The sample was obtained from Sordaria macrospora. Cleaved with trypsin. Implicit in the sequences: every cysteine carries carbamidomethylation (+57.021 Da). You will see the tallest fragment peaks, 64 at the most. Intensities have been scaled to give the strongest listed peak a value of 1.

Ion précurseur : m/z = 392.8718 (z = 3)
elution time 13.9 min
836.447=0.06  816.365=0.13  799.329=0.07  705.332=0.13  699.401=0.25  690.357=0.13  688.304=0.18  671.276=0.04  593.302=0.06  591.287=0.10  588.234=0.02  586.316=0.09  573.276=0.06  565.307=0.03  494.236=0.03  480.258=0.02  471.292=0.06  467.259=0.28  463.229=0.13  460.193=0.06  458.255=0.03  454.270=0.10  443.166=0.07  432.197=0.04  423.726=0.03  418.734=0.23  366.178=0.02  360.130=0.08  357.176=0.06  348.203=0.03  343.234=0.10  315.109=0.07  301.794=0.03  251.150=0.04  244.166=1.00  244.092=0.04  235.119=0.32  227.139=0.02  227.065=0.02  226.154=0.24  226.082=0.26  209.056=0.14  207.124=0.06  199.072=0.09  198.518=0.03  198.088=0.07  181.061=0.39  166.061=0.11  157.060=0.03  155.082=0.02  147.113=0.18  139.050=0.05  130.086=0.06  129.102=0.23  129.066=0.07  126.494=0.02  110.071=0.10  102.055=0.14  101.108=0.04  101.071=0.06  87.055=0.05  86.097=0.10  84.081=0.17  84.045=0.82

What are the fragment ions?
244.166 = y2+, 84.045 = E-H2O immonium, 235.119 = int(PH), 467.259 = y8++, 226.082 = b2-H2O+, 699.401 = y6+, 226.154 = y2-H2O+, 129.102 = y1-H2O+, 418.734 = y7++, 147.113 = y1+, 688.304 = b6-H2O+, 84.081 = K-NH3 immonium, 102.055 = a1+, 816.365 = b7-H2O+, 463.229 = int(PHLD), 690.357 = int(PHLDQV), 343.234 = y3+, 454.270 = y4-NH3+, 591.287 = b5+, 110.071 = H immonium, 86.097 = L/I immonium, 586.316 = y5+, 207.124 = int(PH-CO), 357.176 = int(LDQ), 101.071 = Q immonium, 573.276 = b5-H2O+, 460.193 = b4-H2O+, 471.292 = y4+, 130.086 = y1-NH3+, 87.055 = N immonium, 101.108 = K immonium, 251.150 = int(HL), 244.092 = b2+, 348.203 = int(PHL), 494.236 = int(HLDQ), 458.255 = y8-H2O++, 366.178 = int(HLD), 227.065 = b2-NH3+, 227.139 = y2-NH3+

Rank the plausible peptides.
ENPHLDQVPK, probability 0.99